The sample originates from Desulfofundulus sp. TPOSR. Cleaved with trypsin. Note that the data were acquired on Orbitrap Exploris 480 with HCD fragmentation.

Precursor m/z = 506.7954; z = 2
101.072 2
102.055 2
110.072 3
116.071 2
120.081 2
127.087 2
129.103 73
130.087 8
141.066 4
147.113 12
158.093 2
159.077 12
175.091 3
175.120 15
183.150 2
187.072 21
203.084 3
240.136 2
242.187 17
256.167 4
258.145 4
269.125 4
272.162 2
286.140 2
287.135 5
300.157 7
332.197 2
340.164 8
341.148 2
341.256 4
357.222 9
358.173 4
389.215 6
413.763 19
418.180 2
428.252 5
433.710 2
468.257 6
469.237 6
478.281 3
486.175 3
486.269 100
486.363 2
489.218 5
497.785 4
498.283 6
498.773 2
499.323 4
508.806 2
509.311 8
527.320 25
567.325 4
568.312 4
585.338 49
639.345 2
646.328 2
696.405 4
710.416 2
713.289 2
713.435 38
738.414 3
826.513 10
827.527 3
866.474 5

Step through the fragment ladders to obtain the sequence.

Precursor: m/z 506.7954; charge: 2+; neutral mass: 1011.576 Da.

y series, C-terminal end first, starting from the mass of water plus a proton (19.018):
y1 147.113: +128.095 = K
y3 332.197: +185.084 = possibly A + N, or G + Q
y4 389.215: +57.018 = G
y5 486.269: +97.054 = P
y6 585.338: +99.069 = V
y7 713.435: +128.097 = K
y8 826.513: +113.078 = L/I
Intact peptide (MH+) less the final y ion: 186.07 = possibly W, or A + D, or E + G

Reading the b ions from the N-terminus, with a proton (1.007) as the start:
b? 187.072: +186.065 = possibly W, or A + D, or E + G
b? 300.157: +113.085 = L/I
b? 428.252: +128.095 = K
b? 527.320: +99.068 = V
b? 738.414: +211.094 = possibly N + P
b? 866.474: +128.060 = Q
Taking water and the last b ion from MH+ leaves 128.10 = K

The complement of y 332.197 lies 57.02 from b 738.414: G

These steps get as far as <gap 186.065>LKVPGGQK, leaving the gaps open. Mass does not tell L from I, so L stands for either.

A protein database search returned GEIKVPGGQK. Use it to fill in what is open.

GE accounts for the 186.065 gap (calc. 186.064).
Its calculated mass is 1011.571 Da, and the precursor gives 1011.576.

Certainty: 99%
Fragment annotation:
* 486.269 = y5
* 129.103 = y1-H2O
* 585.338 = y6
* 713.435 = y7
* 527.320 = b5
* 187.072 = b2
* 413.763 = y8^2+
* 242.187 = int(IK)
* 147.113 = y1
* 159.077 = a2
* 826.513 = y8
* 357.222 = y7^2+
* 130.087 = y1-NH3
* 509.311 = b5-H2O
* 340.164 = int(PGGQ)
* 300.157 = b3
* 498.283 = prec-NH3^2+
* 389.215 = y4
* 428.252 = b4
* 866.474 = b9
* 341.256 = int(IKV)
* 696.405 = y7-NH3
* 568.312 = y6-NH3
* 497.785 = prec-H2O^2+
* 258.145 = y2-NH3
* 499.323 = a5
* 478.281 = y9^2+
* 738.414 = b8
* 101.072 = Q immonium
* 272.162 = a3
* 332.197 = y3
* 102.055 = E immonium